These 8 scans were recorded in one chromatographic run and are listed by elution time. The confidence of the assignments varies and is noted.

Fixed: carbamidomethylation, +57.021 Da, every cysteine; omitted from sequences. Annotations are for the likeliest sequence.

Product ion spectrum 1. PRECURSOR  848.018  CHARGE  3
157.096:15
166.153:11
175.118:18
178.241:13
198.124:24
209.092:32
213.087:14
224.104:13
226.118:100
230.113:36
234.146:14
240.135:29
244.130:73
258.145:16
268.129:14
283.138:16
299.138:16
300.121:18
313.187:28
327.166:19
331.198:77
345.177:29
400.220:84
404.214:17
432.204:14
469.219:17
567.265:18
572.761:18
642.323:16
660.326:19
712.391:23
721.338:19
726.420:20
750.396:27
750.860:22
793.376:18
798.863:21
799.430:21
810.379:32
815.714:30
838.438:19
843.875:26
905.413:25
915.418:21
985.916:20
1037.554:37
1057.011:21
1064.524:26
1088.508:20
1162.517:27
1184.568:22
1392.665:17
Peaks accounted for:
* 234.146 = y2
* 331.198 = y3
* 810.379 = y7
* 244.130 = b2
* 345.177 = b3
* 660.326 = b6
* 905.413 = b9
* 313.187 = y3-H2O
* 157.096 = y3-H2O²⁺
* 400.220 = y4-H3PO4
* 712.391 = y7-H3PO4
* 1162.517 = y11-H3PO4
* 985.916 = y19-H3PO4²⁺
* 226.118 = b2-H2O
* 327.166 = b3-H2O
* 1184.568 = b12-H3PO4
Possible peptides:
* DKTESVTSGPLS(ph)PEGS(ph)PSKS(ph)PSK	80%

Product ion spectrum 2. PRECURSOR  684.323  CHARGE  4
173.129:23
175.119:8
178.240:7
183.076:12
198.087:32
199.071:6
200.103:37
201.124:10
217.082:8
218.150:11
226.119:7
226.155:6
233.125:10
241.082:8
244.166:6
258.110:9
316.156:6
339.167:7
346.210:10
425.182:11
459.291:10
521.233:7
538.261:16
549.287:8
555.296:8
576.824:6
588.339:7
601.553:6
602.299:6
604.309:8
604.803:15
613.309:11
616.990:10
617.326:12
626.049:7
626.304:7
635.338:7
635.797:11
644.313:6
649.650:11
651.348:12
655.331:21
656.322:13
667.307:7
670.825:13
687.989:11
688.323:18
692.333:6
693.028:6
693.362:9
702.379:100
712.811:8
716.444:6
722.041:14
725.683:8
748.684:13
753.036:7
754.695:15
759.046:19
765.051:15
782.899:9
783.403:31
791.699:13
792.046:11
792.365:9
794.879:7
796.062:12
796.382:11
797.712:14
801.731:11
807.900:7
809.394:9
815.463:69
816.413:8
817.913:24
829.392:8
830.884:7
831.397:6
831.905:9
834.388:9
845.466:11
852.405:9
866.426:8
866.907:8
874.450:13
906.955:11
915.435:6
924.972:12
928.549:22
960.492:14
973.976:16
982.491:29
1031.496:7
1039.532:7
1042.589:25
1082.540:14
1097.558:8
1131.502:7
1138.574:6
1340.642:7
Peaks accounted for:
* 218.150 = y2
* 346.210 = y3
* 459.291 = y4
* 588.339 = y5
* 716.444 = y6
* 845.466 = y7
* 960.492 = y8
* 1097.558 = y9
* 549.287 = y9²⁺
* 613.309 = y10²⁺
* 1340.642 = y11
* 670.825 = y11²⁺
* 783.403 = y13²⁺
* 754.695 = y19³⁺
* 797.712 = y20³⁺
* 201.124 = y2-NH3
* 604.309 = y10-H2O²⁺
* 604.803 = y10-NH3²⁺
* 817.913 = y14-H2O²⁺
* 874.450 = y15-H2O²⁺
* 924.972 = y16-H2O²⁺
* 982.491 = y17-H2O²⁺
* 1039.532 = y18-NH3²⁺
* 1082.540 = y19-H3PO4²⁺
* 198.087 = b3-H2O
Possible peptides:
* GSAQES(ph)LDTISPKN(deam)QHDEKELQAK	85%
* GSAQES(ph)LDTISPKNQ(deam)HDEKELQAK	5%

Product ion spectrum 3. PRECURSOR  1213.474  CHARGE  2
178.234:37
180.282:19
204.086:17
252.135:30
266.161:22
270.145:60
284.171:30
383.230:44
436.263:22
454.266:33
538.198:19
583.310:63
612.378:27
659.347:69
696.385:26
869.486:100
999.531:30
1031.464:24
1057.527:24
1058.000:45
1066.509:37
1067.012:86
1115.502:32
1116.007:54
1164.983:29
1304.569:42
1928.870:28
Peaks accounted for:
* 284.171 = y2
* 612.378 = y5
* 270.145 = b3
* 383.230 = b4
* 454.266 = b5
* 583.310 = b6
* 696.385 = b7
* 266.161 = y2-H2O
* 252.135 = b3-H2O
* 436.263 = b5-H2O
Possible peptides:
* APTLAELDS(ph)S(ph)DS(ph)EEEKSLHK	65%
* APTLAELDS(ph)SDS(ph)EEEKS(ph)LHK	10%
* APTLAELDS(ph)S(ph)DSEEEKS(ph)LHK	5%
Localization is not certain.

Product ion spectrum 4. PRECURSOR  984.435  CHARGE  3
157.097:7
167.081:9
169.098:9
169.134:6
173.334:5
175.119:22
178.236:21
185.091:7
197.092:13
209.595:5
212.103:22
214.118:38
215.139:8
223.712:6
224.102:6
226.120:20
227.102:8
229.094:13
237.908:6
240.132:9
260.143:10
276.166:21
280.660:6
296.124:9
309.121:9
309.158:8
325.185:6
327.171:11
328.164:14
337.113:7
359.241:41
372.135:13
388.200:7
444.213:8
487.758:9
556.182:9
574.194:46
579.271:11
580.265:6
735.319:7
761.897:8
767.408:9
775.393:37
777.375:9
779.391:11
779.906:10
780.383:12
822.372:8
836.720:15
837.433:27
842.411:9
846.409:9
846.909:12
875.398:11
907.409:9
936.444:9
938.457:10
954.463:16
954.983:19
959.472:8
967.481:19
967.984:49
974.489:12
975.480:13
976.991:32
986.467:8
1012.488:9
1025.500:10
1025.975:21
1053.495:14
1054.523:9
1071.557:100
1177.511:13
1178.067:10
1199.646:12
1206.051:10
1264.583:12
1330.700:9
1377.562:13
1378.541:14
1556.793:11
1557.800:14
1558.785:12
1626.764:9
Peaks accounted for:
* 175.119 = y1
* 359.241 = y3
* 837.433 = y7
* 974.489 = y8
* 487.758 = y8²⁺
* 1071.557 = y9
* 1199.646 = y10
* 1330.700 = y11
* 1556.793 = y13
* 214.118 = b2
* 328.164 = b3
* 1054.523 = y9-NH3
* 197.092 = b2-NH3
* 212.103 = int(PGG)
* 372.135 = int(PGGC)
* 574.194 = int(PGGCSD)
* 1557.800 = y13 iso1
Possible peptides:
* VNNPGGCSDPQTS(ph)PEMKPHSYLDAIR via the M+1 peak	65%
* VNNPGGCS(ph)DPQTSPEMKPHSYLDAIR via the M+1 peak	15%
* VNNPGGCSDPQT(ph)SPEMKPHSYLDAIR via the M+1 peak	10%
Localization is not certain.

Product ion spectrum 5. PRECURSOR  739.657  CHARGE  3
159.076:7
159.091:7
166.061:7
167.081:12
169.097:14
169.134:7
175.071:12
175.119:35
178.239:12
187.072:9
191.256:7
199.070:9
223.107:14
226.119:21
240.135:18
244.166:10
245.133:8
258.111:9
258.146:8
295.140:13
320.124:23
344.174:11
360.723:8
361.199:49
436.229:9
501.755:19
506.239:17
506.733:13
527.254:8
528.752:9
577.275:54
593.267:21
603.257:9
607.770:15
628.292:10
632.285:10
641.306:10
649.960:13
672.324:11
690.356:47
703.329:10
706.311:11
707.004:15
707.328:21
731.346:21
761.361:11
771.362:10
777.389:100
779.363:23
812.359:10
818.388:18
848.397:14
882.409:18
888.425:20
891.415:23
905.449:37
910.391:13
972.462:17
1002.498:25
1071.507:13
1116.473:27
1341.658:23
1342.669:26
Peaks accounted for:
* 175.119 = y1
* 361.199 = y2
* 577.275 = y4
* 690.356 = y5
* 777.389 = y6
* 905.449 = y7
* 1002.498 = y8
* 501.755 = y8²⁺
* 175.071 = b2
* 344.174 = y2-NH3
* 888.425 = y7-NH3
* 1341.658 = y13-H3PO4
* 972.462 = y18-H3PO4²⁺
* 320.124 = b3-H2O
* 1116.473 = b12-H3PO4
* 226.119 = int(PQ)
* 159.091 = imm. W
* 1342.669 = y13-H3PO4 iso1
Possible peptides:
* SSYSSQHGGGVS(ph)PQSLSEWR via the M+1 peak	95%

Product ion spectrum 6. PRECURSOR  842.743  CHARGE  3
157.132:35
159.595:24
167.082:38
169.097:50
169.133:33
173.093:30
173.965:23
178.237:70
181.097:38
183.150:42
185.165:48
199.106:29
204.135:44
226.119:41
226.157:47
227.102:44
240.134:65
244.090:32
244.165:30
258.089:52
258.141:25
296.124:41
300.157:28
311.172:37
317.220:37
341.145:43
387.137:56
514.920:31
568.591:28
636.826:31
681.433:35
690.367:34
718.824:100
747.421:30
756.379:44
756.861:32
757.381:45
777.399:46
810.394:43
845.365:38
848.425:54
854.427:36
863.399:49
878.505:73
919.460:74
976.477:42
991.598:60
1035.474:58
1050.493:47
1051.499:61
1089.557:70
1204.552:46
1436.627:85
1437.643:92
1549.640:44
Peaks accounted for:
* 204.135 = y2
* 317.220 = y3
* 848.425 = y7
* 919.460 = y8
* 1050.493 = y9
* 1436.627 = y12
* 718.824 = y12²⁺
* 863.399 = b8
* 976.477 = b9
* 1089.557 = b10
* 311.172 = b4-H3PO4
* 878.505 = b9-H3PO4
* 991.598 = b10-H3PO4
* 157.132 = a2
* 1051.499 = y9 iso1
Possible peptides:
* ALGS(ph)PTKQLLPCEMACNEKLGK via the M+1 peak	85%

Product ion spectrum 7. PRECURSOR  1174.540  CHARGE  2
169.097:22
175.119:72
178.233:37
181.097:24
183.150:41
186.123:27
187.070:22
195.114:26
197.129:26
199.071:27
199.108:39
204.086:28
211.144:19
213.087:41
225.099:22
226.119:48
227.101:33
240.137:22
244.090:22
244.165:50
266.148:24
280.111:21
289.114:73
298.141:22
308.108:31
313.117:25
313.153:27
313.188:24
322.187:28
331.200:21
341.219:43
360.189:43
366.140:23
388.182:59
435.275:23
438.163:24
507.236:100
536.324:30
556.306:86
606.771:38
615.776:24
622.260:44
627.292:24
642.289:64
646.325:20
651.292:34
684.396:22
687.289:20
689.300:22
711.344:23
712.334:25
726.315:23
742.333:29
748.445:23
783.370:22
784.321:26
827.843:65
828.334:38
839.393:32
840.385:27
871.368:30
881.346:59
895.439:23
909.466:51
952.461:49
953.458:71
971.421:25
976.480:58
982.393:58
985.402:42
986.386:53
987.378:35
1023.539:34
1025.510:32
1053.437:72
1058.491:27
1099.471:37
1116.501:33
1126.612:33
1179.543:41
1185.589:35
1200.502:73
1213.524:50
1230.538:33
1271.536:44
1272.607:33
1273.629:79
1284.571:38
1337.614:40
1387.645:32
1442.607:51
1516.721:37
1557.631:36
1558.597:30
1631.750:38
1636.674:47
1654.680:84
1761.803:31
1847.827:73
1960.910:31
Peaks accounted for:
* 175.119 = y1
* 322.187 = y2
* 435.275 = y3
* 536.324 = y4
* 1023.539 = y8
* 1273.629 = y10
* 1516.721 = y12
* 1631.750 = y13
* 1847.827 = y15
* 1960.910 = y16
* 289.114 = b3
* 388.182 = b4
* 360.189 = a4
Possible peptides:
* SSNVLSEDQDSYLCN(deam)VTLFR	55%

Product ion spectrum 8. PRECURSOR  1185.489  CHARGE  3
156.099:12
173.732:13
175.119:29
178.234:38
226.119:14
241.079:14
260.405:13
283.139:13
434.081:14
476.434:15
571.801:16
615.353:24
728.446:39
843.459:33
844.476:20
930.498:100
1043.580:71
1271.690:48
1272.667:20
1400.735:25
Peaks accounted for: no ion series assigned
Possible peptides: no reliable match

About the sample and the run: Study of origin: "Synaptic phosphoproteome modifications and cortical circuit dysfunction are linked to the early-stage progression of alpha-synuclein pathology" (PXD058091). The sample was prepared from Mus musculus. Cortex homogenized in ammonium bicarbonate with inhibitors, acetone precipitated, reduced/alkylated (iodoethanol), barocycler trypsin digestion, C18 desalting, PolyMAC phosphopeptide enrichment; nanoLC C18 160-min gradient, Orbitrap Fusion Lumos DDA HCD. Conditions of this sample: strain: C57; material: sensorimotor cortex homogenate; treatment: monomeric alpha-synuclein (control); time: 3 months post-injection; extract: phosphopeptide enrichment (PolyMAC). Cleaved with trypsin. Fragmentation by HCD; spectra measured on Orbitrap Fusion Lumos.